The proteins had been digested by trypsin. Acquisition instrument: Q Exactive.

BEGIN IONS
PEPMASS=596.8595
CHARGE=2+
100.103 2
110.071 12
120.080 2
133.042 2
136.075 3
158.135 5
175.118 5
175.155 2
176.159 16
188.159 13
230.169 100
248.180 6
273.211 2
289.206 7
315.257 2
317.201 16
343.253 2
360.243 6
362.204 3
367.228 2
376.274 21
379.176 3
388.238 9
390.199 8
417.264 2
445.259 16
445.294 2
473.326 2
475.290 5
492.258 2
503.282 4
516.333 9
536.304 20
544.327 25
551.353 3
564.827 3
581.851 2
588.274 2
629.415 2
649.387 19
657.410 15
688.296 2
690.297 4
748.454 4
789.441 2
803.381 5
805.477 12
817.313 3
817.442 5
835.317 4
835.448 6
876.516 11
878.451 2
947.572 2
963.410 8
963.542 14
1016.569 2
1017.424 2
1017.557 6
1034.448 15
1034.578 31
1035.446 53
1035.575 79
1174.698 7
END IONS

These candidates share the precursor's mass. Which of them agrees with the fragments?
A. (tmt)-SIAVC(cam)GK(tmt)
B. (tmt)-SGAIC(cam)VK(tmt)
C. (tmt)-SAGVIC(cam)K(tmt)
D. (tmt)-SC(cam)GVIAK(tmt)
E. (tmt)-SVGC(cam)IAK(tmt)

Final answer: C, (tmt)-SAGVIC(cam)K(tmt). A count of matched b and y ions gives 4 for A, 6 for B, 12 for C, 4 for D and 4 for E.

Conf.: 0.99
Ions assigned: {"tag ion": 230.169, "b4": 544.327, "y1": 376.274, "y2": 536.304, "y3": 649.387, "b1": 317.201, "b3": 445.259, "b5": 657.410, "y5": 805.477, "y6": 876.516, "b2": 388.238, "a4": 516.333, "a1": 289.206, "a2": 360.243, "b6": 817.442, "y4": 748.454, "a5": 629.415, "a6": 789.441, "immonium C(cam)": 133.042, "a3": 417.264}